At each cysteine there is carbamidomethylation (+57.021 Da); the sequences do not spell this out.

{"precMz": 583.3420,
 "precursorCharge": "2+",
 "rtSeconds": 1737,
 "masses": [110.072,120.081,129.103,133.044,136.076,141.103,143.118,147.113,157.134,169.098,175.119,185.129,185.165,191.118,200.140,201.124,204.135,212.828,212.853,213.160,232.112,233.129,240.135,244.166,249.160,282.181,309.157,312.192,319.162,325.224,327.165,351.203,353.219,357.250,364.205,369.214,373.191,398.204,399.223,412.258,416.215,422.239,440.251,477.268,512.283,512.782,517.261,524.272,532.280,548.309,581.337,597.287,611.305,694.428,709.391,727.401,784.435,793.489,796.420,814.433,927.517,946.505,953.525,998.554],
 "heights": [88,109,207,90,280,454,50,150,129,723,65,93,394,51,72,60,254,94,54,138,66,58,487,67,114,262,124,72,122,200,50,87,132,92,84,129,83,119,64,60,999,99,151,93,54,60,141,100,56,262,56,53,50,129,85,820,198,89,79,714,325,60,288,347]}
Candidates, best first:
* VICVLSHPIK [0.90]
Chemical formula: C53H92N14O13S
Calculated monoisotopic mass: 1164.6689 Da
Mass error: +0.5 ppm
Explained intensity: 17%
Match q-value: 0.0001
Protein: Rab GDP dissociation inhibitor (gdi1, A2AR68)
Observed mass: 1164.669 Da
Order taken from the database: V1-I2, S6-H7, P8-I9
Matched peaks:
ion	m/z
Imm-H	110.072
y1-H2O	129.103
Imm-C(cam)	133.044
y1	147.113
a2	185.165
b2	213.160
y3	357.250
b3	373.191
y8++	477.268
y5	581.337
y6	694.428
y7	793.489
y8	953.525

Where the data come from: The biological material was derived from Danio rerio. Sample conditions: material: gastrointestinal tract. Protease used: trypsin. The spectra come from Q Exactive HF, and fragmentation was by HCD.